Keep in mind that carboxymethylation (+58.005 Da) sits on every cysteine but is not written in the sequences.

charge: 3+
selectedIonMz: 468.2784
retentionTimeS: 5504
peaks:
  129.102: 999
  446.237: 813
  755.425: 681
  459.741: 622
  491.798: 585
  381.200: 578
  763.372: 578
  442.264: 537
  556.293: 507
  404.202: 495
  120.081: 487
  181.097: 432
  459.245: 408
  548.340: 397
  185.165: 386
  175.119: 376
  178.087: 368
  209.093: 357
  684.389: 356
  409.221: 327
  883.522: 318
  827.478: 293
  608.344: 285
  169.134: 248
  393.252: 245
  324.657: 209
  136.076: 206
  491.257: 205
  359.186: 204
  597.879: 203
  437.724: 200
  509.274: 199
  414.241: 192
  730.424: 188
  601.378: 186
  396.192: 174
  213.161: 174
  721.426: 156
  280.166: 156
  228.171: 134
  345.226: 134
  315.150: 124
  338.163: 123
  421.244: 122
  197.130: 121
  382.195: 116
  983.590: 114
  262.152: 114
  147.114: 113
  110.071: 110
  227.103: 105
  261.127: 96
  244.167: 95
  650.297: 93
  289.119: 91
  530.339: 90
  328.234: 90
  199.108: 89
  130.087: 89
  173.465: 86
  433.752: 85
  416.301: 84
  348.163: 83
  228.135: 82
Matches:
- [-17.0265]-QPVIVKAKFFSR [99%]
Mods: cyclisation to pyroglutamate on the N-terminus
Precursor mass error: +0.1 ppm
Intensity explained: 38%
Backbone bonds with an ion: 10 of 11
Protein: Large ribosomal subunit protein uL15 (RPL27A, P46776)
Location: 120-131
Taxon: Homo sapiens
Identified fragments:
ion	m/z
imm. F	120.081
y1	175.119
a2	181.097
b2	209.093
y2	262.152
a3	280.166
internal KAK	328.234
a4	393.252
y3	409.221
b4	421.244
y7-NH3++	433.752
y7++	442.264
y8++	491.798
y9++	548.340
y4	556.293
y10++	597.879
y5	684.389
y6	755.425
y7	883.522

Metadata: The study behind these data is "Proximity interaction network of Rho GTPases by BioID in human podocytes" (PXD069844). The origin of the sample is Homo sapiens. Recorded for this sample: material: immortalized podocytes, streptavidin pulldown; treatment: BioID bait Cdc42; genotype: wild type. The digestion used trypsin. These spectra were measured on Orbitrap Fusion.